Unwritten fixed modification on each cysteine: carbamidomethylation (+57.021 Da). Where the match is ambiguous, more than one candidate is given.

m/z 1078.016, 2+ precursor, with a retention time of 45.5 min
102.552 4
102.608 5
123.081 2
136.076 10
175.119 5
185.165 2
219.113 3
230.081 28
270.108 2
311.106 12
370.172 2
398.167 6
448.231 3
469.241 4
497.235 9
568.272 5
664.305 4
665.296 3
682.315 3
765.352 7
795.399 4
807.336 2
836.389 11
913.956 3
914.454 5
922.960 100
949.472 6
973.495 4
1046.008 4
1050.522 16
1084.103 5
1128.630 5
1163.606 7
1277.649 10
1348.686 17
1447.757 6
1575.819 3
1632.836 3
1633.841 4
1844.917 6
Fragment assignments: y1+ +R at 175.119 | y3+ +SW at 448.231 | y5+ +SE at 664.305 | y6+ +T at 765.352 | y7+ +A at 836.389 | y8+ +L at 949.472 | y9+ +T at 1050.522 | y10+ +I at 1163.606 | y11+ +N at 1277.649 | y12+ +A at 1348.686 | y13+ +V at 1447.757 | y15+ +GA at 1575.819 | y16+ +G at 1632.836 | y18+ +PN[Deamidated] at 1844.917 | y18++ at 922.960 | b2+ +YM[Oxidation] at 311.106 | b8+ at 807.336 | y18-H2O++ at 913.956 | y18-NH3++ at 914.454 | precursor-CH4SO++ at 1046.008 | int(PN[Deamidated]G) at 270.108 | int(PN[Deamidated]GGA) at 398.167 | int(PN[Deamidated]GGAV) at 497.235 | Y immonium at 136.076 | y16+ isotope at 1633.841
Best match: YM[Oxidation]PN[Deamidated]GGAVANITLATSESWR
Conf.: strong
Other contenders: none
Modified residues: oxidation on M2 and deamidation on N4; Formula: C93H143N25O32S; Share of listed intensity explained: 77%; Bonds covered: 14 of 19; Measured neutral mass: 2154.017 Da; Residues whose order the peaks leave open: Y1-M2, P3-N4, G6-A7, S16-E17, S18-W19

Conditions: Proteolysis: trypsin. Spectra were acquired by HCD fragmentation; the instrument was Orbitrap Exploris 480.